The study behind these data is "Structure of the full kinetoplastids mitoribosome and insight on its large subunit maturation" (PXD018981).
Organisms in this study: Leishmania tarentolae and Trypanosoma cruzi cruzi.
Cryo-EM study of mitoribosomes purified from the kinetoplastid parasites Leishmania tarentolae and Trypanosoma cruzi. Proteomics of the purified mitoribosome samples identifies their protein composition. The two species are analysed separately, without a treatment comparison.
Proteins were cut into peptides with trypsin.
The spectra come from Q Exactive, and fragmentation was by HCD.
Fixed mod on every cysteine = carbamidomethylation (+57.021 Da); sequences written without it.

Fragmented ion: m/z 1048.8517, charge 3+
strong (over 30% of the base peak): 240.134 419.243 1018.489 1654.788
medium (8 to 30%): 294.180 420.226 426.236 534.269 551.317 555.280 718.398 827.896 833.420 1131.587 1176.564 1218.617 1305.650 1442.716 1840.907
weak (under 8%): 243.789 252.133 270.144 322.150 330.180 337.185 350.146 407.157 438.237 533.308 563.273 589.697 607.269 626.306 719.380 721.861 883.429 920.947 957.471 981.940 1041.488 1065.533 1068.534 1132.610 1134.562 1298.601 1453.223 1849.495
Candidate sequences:
#1 PAAPTLNEYSLFSVPDHSSLGQDAIDMLR	almost certain
PTMs: none; Elemental formula: C138H214N36O46S; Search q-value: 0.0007; From protein: Large ribosomal subunit protein mL43 (LtaPh_3120200, A0A640KQ43); Residues: 212-240; Neutral mass: 3143.533 Da; Residues the ladder does not order: P1-A3, N7-Y9, S10-F12, S13-V14, P15-D16, G21-Q22, A24-I25, M27-R29
Peaks accounted for:
419.243  y3
534.269  y4
718.398  y6
833.420  y7
1018.489  y9
1131.587  y10
1218.617  y11
1305.650  y12
1442.716  y13
721.861  y13++
1654.788  y15
827.896  y15++
1840.907  y17
920.947  y17++
1453.223  y26++
240.134  b3
337.185  b4
438.237  b5
551.317  b6
957.471  b9
420.226  b5-H2O
533.308  b6-H2O
252.133  int APT-H2O
270.144  int APT
350.146  int PDH
407.157  int NEY
426.236  int PTLN
555.280  int PTLNE